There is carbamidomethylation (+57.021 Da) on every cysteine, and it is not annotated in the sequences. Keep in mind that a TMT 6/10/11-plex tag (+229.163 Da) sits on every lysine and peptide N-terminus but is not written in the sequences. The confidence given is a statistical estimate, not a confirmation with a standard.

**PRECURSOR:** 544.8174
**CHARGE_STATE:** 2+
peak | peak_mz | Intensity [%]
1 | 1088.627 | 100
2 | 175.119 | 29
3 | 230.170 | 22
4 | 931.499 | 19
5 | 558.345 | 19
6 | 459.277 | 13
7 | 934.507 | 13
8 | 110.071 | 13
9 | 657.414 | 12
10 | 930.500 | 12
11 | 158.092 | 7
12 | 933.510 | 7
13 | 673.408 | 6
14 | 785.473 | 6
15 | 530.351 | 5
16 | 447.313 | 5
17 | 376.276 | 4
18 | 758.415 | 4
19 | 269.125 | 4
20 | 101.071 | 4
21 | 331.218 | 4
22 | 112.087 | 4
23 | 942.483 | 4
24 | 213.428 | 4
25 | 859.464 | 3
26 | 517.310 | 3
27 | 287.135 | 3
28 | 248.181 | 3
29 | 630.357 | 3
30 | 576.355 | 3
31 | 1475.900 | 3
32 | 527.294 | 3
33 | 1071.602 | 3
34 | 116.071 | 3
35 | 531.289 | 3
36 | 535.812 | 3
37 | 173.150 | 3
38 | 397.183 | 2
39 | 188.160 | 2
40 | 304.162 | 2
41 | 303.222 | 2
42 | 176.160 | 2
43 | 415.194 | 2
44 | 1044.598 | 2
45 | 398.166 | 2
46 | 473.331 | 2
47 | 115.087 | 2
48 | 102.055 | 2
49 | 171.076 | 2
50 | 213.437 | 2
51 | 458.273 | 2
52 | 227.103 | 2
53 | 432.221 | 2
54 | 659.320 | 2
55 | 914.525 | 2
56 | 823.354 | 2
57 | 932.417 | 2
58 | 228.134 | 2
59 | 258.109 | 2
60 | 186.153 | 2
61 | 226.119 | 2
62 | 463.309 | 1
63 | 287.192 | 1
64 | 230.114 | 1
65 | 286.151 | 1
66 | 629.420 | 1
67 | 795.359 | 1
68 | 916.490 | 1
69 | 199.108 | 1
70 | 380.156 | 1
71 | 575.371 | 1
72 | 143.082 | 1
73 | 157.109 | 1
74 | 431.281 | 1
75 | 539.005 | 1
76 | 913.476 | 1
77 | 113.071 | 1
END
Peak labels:
- 175.119: y(1) +R
- 304.162: y(2) +E
- 432.221: y(3) +Q
- 531.289: y(4) +V
- 630.357: y(5) +V
- 758.415: y(6) +Q
- 331.218: b(1) +T
- 459.277: b(2) +Q
- 558.345: b(3) +V
- 657.414: b(4) +V
- 785.473: b(5) +Q
- 157.109: y(1)-H2O
- 158.092: y(1)-NH3
- 286.151: y(2)-H2O
- 287.135: y(2)-NH3
- 415.194: y(3)-NH3
- 303.222: a(1)
- 431.281: a(2)
- 530.351: a(3)
- 629.420: a(4)
- 535.812: precursor-H2O(2+)
- 1088.627: precursor
- 101.071: Q immonium
- 102.055: E immonium
- 112.087: R-NH3 immonium
- 230.170: tag ion
Possible sequences:
* TQVVQER (high, 99%)
Mods: only the fixed ones
Matched intensity: 61%
Bond coverage: 6 of 6
Protein match: Desmoplakin (DSP, P15924)
Neutral mass: 1087.620 Da
Order not fixed by the main ion series: none

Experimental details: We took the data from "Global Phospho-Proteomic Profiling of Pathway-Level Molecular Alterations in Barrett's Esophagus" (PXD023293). Derived from Homo sapiens. Conditions of this sample: material: esophageal biopsy; multiplexed: Barrett's esophagus, paired adjacent normal and non-Barrett's control biopsies. Protein digestion was performed with trypsin. The peptides were measured on Q Exactive HF-X. The peak lists were processed by MaxQuant, which moves fragments of known charge to their 1+ m/z.